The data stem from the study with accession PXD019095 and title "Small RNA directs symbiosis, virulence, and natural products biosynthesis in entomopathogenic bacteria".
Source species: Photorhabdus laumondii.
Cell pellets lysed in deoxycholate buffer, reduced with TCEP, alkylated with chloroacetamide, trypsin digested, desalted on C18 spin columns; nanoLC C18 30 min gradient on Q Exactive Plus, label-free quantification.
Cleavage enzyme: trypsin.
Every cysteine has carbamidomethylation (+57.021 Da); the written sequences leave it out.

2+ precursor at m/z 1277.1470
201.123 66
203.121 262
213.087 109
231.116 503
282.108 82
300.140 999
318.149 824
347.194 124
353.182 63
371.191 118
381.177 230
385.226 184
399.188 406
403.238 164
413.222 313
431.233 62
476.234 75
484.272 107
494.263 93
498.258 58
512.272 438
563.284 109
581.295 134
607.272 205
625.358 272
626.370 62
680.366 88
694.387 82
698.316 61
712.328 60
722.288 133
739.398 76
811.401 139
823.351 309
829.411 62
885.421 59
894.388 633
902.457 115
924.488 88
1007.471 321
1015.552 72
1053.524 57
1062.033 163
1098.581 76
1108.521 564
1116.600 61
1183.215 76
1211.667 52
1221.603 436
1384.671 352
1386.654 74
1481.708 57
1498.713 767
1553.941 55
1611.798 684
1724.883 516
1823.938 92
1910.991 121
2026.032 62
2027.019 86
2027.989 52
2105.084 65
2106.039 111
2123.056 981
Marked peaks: 300.14 [b3-H2O], 2123.06 [y19], 318.15 [b3], 1498.71 [y13], 1611.80 [y14], 894.39 [y8], 1108.52 [y10], 1724.88 [y15], 231.12 [b2], 512.27 [internal PDSVI], 1221.60 [y11], 399.19 [internal PDSV], 1384.67 [y12], 1007.47 [y9], 413.22 [b4-H2O], 823.35 [y7], 625.36 [internal PDSVII], 203.12 [a2], 607.27 [y5], 403.24 [a4], 1062.03 [y19++], 811.40 [b8-H2O], 347.19 [y3], 1910.99 [y17], 2106.04 [y19-NH3], 213.09 [internal PD], 1823.94 [y16], 924.49 [b9-H2O], 476.23 [y4], 201.12 [internal SI], 431.23 [b4], 626.37 [internal PDSVII isotope], 829.41 [b8], 712.33 [b7-H2O], 1053.52 [y19-NH3++]
Rank 1: VMSIPDSVIINYLTLATDMEAEK (confidence 0.99)
Theoretical neutral mass: 2552.2754 Da | Precursor mass error: +1.6 ppm | Explained intensity: 81% | Bond coverage: 17 of 22 | From protein: Tyrosine--tRNA ligase 2 (tyrS2, Q7N9W0) | Order not shown by the fragments: V1-M2, P5-D6, T17-D18, A21-K23